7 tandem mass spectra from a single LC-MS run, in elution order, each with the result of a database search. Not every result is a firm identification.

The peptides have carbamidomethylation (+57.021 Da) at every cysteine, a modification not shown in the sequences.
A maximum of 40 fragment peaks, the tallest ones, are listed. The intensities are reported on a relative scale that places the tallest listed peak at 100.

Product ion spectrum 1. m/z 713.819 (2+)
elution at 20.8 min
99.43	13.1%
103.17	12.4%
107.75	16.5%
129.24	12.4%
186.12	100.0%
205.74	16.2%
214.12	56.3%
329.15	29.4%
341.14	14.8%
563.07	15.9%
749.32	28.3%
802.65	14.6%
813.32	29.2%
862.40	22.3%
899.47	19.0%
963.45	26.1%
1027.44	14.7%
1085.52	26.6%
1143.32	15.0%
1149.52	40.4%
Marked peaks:
813.32 → y6
1027.44 → y8 +TI
214.12 → b2 +NV
329.15 → b3 +D
862.40 → y7-CH4SO
1149.52 → y10-CH4SO
186.12 → a2
Proposed peptide: NVDATIQSM[Oxidation]EM[Oxidation]R (90%)
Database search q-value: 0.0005

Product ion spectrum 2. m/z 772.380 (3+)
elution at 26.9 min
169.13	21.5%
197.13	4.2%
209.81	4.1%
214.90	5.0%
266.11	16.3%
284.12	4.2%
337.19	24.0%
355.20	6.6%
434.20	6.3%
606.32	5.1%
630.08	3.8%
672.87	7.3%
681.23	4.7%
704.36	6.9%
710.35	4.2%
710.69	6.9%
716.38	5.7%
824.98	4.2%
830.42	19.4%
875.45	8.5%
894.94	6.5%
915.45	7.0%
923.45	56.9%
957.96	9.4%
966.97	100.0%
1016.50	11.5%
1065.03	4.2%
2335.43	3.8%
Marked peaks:
606.32 → y6
875.45 → y9 +PAT
672.87 → y13^2+
716.38 → y14^2+ +S
830.42 → y16^2+ +NN
894.94 → y17^2+ +E
923.45 → y18^2+ +G
966.97 → y19^2+ +S
1016.50 → y20^2+ +V
1065.03 → y21^2+ +P
710.35 → y21^3+
284.12 → b3 +EGP
957.96 → y19-H2O^2+
266.11 → b3-H2O
710.69 → y21^3+ 13C
Proposed peptide: EGPVSGENNSALREPATASSSVR (90%)
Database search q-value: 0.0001

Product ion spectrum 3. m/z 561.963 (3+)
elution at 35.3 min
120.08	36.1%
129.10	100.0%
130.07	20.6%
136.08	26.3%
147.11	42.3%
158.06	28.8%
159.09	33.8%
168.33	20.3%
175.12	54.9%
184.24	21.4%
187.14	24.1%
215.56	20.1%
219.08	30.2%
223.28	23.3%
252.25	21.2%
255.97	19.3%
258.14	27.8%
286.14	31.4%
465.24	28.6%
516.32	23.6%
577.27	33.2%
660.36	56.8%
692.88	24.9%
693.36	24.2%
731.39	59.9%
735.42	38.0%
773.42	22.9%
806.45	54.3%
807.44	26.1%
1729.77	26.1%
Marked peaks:
147.11 → y1 +K
660.36 → y6
731.39 → y7 +A
735.42 → b8
806.45 → b9 +A
129.10 → y1-H2O
258.14 → y2-H2O
286.14 → internal-GDL
Proposed peptide: LIHGGLSGAM[Oxidation]AGDLVEK (90%)
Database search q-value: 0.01

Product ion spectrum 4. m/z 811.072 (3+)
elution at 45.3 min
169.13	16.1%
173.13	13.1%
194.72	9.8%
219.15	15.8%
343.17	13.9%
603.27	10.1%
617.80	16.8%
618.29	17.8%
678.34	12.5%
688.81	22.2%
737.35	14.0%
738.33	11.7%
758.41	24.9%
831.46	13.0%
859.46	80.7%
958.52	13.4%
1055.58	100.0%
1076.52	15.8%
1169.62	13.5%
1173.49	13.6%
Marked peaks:
758.41 → y7
859.46 → y8 +T
958.52 → y9 +V
1055.58 → y10 +P
1169.62 → y11 +N
343.17 → b3 +EGR
1076.52 → b9
688.81 → b11^2+ +WN
737.35 → b12^2+ +P
Proposed peptide: EGRPYTEKDWNPVTAEQAIAR (90%)
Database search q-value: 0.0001

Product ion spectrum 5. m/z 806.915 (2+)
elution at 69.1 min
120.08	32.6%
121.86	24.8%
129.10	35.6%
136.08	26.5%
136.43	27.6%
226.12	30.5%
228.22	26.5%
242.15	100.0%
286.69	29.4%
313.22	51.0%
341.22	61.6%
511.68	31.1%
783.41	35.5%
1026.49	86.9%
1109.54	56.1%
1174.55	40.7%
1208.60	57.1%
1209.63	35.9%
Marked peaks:
783.41 → y6
1026.49 → y9 +GGE
242.15 → b3 +AGL
341.22 → b4 +V
1109.54 → y10-CH4SO
1208.60 → y11-CH4SO
313.22 → a4
120.08 → imm F
Proposed peptide: AGLVVM[Oxidation]GGESNFLFR (90%)
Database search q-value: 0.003

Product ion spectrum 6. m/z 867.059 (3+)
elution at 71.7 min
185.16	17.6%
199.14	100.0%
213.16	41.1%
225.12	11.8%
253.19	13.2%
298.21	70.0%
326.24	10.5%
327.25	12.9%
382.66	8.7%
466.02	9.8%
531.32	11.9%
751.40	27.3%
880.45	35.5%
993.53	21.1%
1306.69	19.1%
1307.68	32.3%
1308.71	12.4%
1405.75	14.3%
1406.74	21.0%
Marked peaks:
531.32 → y5
751.40 → y7 +GY
880.45 → y8 +E
993.53 → y9 +L
Proposed peptide: VMEM[Oxidation]LSEHTCEGWLEGYVLSGR (35%); or VM[Oxidation]EMLSEHTCEGWLEGYVLSGR (20%)
The fragments leave the site open.

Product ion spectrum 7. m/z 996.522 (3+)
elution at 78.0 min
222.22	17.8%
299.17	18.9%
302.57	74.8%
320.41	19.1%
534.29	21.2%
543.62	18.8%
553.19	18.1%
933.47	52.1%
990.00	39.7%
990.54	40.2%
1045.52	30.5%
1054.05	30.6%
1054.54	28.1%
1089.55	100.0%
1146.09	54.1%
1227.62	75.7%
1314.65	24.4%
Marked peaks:
990.54 → y9
933.47 → y16^2+
990.00 → y17^2+ +L
1054.05 → y18^2+ +Q
1089.55 → y19^2+ +A
1146.09 → y20^2+ +L
1227.62 → y21^2+ +Y
534.29 → b5
1045.52 → y18-NH3^2+
Proposed peptide: VAYSLYLAQLYEQNNQVSKAETVLSR (60%)

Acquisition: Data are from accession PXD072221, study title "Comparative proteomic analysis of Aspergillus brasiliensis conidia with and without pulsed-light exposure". Source species: Aspergillus brasiliensis CBS 101740. Conditions of this sample: strain: CBS 101740; material: conidia; treatment: pulsed light; dose: 1.24 J/cm2. Proteolysis was carried out with trypsin. Source instrument: Q Exactive HF.